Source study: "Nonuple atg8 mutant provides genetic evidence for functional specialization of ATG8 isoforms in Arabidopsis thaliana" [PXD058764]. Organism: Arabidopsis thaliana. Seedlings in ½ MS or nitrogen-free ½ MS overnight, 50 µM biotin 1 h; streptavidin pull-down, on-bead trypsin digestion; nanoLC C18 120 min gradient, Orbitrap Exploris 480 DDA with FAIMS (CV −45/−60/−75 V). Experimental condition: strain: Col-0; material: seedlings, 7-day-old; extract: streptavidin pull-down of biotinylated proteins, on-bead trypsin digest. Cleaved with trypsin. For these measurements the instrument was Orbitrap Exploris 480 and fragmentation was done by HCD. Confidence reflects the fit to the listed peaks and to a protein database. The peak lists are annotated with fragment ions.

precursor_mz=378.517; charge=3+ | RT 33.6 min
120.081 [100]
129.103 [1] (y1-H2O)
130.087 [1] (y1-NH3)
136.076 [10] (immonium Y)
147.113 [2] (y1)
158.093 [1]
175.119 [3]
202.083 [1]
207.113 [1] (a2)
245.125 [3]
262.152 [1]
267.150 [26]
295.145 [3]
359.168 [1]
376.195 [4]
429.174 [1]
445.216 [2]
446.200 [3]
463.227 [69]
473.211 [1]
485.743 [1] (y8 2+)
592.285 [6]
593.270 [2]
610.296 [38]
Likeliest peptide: YANSHEWVK
ID confidence: 90%
Mods: none
Chemical formula: C52H72N14O15
Theoretical neutral mass: 1132.5302 Da
Explained intensity: 6%
Bond coverage: 2 of 8
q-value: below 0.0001
Order not fixed by the main ion series: A2-V8